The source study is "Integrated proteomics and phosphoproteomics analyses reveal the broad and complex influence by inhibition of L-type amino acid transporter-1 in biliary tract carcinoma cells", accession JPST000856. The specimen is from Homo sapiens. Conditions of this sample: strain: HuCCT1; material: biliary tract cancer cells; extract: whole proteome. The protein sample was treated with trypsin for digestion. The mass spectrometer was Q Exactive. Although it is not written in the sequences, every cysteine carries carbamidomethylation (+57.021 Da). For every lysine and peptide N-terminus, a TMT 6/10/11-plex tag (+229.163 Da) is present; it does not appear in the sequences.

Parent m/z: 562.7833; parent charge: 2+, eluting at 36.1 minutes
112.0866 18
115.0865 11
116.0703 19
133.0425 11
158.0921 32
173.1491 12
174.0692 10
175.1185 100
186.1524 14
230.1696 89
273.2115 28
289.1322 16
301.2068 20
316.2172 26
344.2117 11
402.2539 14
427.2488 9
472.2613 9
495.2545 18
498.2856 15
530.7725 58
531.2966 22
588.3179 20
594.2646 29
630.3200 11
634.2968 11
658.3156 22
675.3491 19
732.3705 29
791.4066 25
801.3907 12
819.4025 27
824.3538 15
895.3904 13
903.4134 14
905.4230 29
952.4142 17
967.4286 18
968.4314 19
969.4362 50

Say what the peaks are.
imm. R-NH3 112.0866, y1-NH3 158.0921, y1 175.1185, cleaved tag 230.1696, a1 273.2115, y2-NH3 289.1322, b1 301.2068, b2 402.2539, b3 531.2966, b4 588.3179, y6 594.2646, b5 675.3491, b6 732.3705, a7 791.4066, b7-H2O 801.3907, b7 819.4025, y8 824.3538

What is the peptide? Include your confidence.
- ATEGSGSMR (prob. 0.99)

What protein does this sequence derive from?
E3 UFM1-protein ligase 1 (UFL1, O94874), residues 425 to 433.

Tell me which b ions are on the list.
b1, b2, b3, b4, b5, b6 and b7.

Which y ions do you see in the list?
y1, y6 and y8.

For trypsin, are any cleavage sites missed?
No site was missed.